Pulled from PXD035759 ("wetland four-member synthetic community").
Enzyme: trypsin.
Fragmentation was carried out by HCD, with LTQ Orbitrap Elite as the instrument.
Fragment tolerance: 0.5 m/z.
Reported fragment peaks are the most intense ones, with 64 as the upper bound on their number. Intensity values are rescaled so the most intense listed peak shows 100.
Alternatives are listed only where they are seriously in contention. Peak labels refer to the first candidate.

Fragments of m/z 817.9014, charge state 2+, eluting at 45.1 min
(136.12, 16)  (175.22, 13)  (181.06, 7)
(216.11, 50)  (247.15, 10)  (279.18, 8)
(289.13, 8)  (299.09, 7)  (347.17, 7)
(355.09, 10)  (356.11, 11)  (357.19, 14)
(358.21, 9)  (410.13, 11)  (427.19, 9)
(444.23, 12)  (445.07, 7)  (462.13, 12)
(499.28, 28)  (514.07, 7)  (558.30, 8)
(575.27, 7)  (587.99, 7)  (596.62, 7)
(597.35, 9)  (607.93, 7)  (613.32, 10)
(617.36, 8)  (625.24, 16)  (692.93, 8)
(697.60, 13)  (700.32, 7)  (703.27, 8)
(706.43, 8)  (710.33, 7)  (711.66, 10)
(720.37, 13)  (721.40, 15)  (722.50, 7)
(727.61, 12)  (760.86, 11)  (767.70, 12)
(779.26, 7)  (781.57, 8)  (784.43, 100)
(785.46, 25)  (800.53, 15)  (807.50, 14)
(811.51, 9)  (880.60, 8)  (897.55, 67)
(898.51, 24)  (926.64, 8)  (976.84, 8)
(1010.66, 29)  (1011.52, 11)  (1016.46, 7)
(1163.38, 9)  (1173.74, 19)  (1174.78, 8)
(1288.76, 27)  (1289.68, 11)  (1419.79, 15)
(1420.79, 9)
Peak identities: 175.22 -> y1 +R | 289.13 -> y2 +N | 499.28 -> y4 +PL | 613.32 -> y5 +N | 727.61 -> y6 +N | 784.43 -> y7 +G | 897.55 -> y8 +L | 1010.66 -> y9 +L | 1173.74 -> y10 +Y | 1288.76 -> y11 +D | 1419.79 -> y12 +M | 216.11 -> b2 +SQ | 347.17 -> b3 +M | 462.13 -> b4 +D | 625.24 -> b5 +Y | 444.23 -> b4-H2O | 720.37 -> b6-H2O | 721.40 -> b6-NH3 | 597.35 -> a5 | 136.12 -> Y immonium | 722.50 -> b6-NH3 13C | 785.46 -> y7 13C | 898.51 -> y8 13C | 1011.52 -> y9 13C | 1174.78 -> y10 13C | 1289.68 -> y11 13C | 1420.79 -> y12 13C
Best candidate: SQMDYLLGNNPLNR [99%]
Modifications: none | Elemental formula: C69H111N21O23S | Calculated mass: 1633.7882 Da | Precursor error: +0.0 ppm | Bond coverage: 11 of 13 | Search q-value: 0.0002 | Taxon: Ruminiclostridium cellulolyticum | Neutral mass: 1633.788 Da | Order not fixed by the main ion series: S1-Q2, P11-L12